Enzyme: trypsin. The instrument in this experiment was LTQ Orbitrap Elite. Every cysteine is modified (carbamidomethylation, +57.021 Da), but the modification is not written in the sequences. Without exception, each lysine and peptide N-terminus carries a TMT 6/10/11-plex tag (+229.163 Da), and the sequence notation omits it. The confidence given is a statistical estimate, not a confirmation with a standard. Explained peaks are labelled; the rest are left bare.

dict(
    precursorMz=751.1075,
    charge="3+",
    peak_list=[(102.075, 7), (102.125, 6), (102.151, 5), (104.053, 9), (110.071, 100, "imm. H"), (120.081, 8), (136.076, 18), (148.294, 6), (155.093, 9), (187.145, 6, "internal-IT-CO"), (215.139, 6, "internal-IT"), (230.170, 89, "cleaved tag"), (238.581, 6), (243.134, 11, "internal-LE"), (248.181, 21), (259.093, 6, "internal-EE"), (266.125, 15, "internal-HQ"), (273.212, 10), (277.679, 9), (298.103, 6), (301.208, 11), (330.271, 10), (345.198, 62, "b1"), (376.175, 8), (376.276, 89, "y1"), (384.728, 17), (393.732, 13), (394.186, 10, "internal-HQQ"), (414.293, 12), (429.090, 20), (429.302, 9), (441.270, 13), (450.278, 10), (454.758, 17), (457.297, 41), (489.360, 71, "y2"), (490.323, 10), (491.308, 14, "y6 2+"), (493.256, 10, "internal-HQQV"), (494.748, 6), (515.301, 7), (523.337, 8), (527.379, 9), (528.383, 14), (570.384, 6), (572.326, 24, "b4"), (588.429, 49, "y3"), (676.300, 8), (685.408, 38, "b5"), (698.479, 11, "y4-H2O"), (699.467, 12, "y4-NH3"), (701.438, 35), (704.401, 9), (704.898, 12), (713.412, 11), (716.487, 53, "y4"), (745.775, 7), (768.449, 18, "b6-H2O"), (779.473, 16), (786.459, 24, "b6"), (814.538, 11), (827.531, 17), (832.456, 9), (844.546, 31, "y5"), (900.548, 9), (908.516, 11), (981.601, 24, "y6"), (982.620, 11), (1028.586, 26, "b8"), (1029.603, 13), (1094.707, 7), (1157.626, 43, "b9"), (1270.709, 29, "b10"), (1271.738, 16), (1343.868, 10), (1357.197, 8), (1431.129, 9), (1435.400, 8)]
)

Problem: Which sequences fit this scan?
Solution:
* N(deam)GGLITLEELHQQVLK [0.99]

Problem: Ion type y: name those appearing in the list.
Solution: y1, y2, y3, y4, y5 and y6.

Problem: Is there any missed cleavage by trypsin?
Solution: It has none.

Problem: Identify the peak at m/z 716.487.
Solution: m/z 716.487 is y4: the last 4 residues (QVLK), charge 1+.

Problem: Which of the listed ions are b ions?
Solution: b1, b4, b5, b6, b8, b9 and b10.